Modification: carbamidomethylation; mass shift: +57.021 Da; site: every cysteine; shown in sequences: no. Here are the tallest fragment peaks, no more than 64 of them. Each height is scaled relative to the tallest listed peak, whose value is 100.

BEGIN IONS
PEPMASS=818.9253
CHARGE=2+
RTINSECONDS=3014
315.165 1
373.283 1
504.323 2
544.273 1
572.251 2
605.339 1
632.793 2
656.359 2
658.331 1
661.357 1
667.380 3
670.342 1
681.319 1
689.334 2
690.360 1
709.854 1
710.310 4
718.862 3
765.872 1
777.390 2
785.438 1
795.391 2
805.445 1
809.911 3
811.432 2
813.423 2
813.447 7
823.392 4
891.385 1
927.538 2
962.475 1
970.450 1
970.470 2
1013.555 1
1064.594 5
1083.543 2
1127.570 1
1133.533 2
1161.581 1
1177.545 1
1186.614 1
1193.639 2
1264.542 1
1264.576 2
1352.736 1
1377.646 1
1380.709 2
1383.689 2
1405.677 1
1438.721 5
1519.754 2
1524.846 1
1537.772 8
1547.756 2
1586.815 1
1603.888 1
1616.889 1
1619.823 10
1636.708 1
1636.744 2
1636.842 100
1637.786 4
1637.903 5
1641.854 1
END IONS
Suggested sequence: VTNEEHIFYMLLK, probability 99%
Chemical formula: C76H117N17O21S; Calculated mass: 1635.8331 Da; Precursor error: +1.8 ppm; Bond coverage: 11 of 12; Measured neutral mass: 1635.836 Da; Residues the ladder does not order: L12-K13
Interpreted peaks:
315.165,b3
373.283,y3
504.323,y4
632.793,b10++
667.380,y5
689.334,b11++
709.854,y11-H2O++
710.310,b6
718.862,y11++
809.911,parent-H2O++
823.392,b7
927.538,y7
970.470,b8
1064.594,y8
1133.533,b9
1193.639,y9
1264.576,b10
1377.646,b11
1519.754,y12-H2O
1537.772,y12
1636.842,parent

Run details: Species sampled: Chryseobacterium nematophagum. Conditions of this sample: material: culture supernatant (secreted proteins); time: overnight culture; extract: TCA precipitation. The protein sample was treated with trypsin for digestion. Source instrument: timsTOF HT.